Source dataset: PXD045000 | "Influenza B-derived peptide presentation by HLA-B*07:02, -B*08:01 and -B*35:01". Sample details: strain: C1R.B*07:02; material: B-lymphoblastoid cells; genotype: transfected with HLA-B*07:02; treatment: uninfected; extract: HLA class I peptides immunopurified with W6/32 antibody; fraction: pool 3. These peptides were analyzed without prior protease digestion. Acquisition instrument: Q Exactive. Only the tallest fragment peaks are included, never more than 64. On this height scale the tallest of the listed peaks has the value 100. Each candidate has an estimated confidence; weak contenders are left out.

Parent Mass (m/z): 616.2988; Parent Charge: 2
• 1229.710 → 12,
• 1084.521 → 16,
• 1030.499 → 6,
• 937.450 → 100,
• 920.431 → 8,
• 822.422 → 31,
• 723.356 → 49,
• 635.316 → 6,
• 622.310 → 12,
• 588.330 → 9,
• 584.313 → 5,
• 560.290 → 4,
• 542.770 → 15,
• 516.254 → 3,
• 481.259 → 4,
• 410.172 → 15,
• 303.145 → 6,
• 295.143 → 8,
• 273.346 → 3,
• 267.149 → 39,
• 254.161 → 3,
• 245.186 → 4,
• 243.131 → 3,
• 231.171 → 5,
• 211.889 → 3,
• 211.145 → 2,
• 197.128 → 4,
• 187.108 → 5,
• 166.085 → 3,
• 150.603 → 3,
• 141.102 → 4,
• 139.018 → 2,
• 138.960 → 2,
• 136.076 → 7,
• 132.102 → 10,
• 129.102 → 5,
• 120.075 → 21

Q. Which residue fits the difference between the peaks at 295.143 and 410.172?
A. The residue matching the gap of 115.029 is aspartate (D), residue mass 115.027.

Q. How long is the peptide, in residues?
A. It has 9 residues.

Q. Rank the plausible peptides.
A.
1. FFDVTYRHF (99%)

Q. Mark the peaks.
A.
mz,ion
937.450,y7
723.356,y5
267.149,a2
822.422,y6
1084.521,y8
542.770,y8++
410.172,b3
622.310,y4
295.143,b2
920.431,y7-NH3
136.076,imm Y
303.145,y2
166.085,y1